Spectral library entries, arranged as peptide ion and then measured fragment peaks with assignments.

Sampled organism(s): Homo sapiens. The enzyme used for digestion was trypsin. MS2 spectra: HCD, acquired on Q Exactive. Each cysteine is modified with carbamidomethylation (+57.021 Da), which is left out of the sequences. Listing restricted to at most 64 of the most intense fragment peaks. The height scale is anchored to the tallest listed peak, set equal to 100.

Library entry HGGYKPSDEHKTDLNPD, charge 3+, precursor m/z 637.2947
110.0713 24 H immonium
129.1021 13
136.0755 2 Y immonium
147.1129 3
189.0872 1
195.0875 13 b_2
231.0972 100 y_2
234.0975 2 b_3-H2O
244.1655 6
252.1080 2 b_3
269.4438 1
303.2023 2
303.8663 2
303.8856 3
343.1584 1 internal DLN
387.1764 3 a_4
391.1622 1
392.1635 2
394.1633 1
415.1709 9 b_4
421.6937 2 b_8(2+)
435.7486 4
436.2502 9
463.2368 2
491.2320 2
516.5776 2
517.5681 2
522.5830 3
543.2654 8 b_5
554.7454 2 b_10(2+)
554.9222 5
560.5966 2
563.2604 1
571.3242 1
572.3040 1
573.3305 6
593.2767 2
618.7922 5 b_11(2+)
631.9527 2
655.8870 2
669.3148 2 b_12(2+)
694.3157 2 internal PSDEHK
717.8217 3 b_13-H2O(2+)
726.8253 9 b_13(2+)
731.8172 2
752.8243 2
771.8633 2
774.3664 2 b_14-H2O(2+)
775.3422 2
783.3650 10 b_14(2+)
783.8718 10 b_14(2+) 13C
817.8868 5
818.3786 2
822.8758 2
831.3868 4 b_15-H2O(2+)
831.8818 17 b_15-NH3(2+)
840.3889 26 b_15(2+)
842.3812 4 b_8
886.9103 2 y_16(2+)
971.4258 5 b_9
1108.4796 4 b_10
1120.4965 2
1137.5117 8
1365.2291 1
Confidence: almost certain